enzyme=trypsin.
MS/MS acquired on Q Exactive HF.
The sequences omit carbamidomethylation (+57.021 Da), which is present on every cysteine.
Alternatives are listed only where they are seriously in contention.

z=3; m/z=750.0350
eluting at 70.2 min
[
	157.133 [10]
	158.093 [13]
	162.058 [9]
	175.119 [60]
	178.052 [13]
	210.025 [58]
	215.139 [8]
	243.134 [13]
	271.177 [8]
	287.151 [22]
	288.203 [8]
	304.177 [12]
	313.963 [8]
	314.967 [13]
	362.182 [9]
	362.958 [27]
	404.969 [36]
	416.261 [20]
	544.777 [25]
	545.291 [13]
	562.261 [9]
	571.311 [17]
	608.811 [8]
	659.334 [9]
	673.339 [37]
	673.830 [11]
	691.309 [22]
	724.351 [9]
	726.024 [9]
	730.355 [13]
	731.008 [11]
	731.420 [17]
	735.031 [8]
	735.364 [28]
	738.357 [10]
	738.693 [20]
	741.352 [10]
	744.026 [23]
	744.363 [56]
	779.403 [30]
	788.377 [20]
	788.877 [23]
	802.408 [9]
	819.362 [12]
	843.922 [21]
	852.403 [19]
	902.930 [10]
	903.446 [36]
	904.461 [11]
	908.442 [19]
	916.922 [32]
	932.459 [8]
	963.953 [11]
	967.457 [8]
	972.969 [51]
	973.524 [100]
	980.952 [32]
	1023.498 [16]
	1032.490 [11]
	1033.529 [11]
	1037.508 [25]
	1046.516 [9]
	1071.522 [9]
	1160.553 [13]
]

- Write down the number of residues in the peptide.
  Peptide length = 17 residues.

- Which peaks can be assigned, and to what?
  158.093	y_1-17
175.119	y_1
271.177	y_2-17
287.151	b_2-17
288.203	y_2
304.177	b_2
416.261	y_3
544.777	b_8^2
562.261	b_4
608.811	b_9^2
691.309	b_5
744.026	prec-18^3
744.363	prec-17^3
779.403	y_12^2
788.377	b_12^2
788.877	b_12^2 iso1
802.408	y_6
819.362	b_6
843.922	y_13^2
852.403	b_13^2
903.446	y_7
908.442	y_14^2
916.922	b_14^2
963.953	y_15-18^2
972.969	y_15^2
980.952	b_15^2
1032.490	y_8
1071.522	b_8-17
1160.553	y_9

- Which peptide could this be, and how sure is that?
  FREEEQLRQETEQEQLR (confidence 99%)

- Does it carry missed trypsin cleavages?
  2 skipped, after R2 and R8.

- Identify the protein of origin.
  Trichohyalin (TCHH, Q07283), residues 1725 to 1741.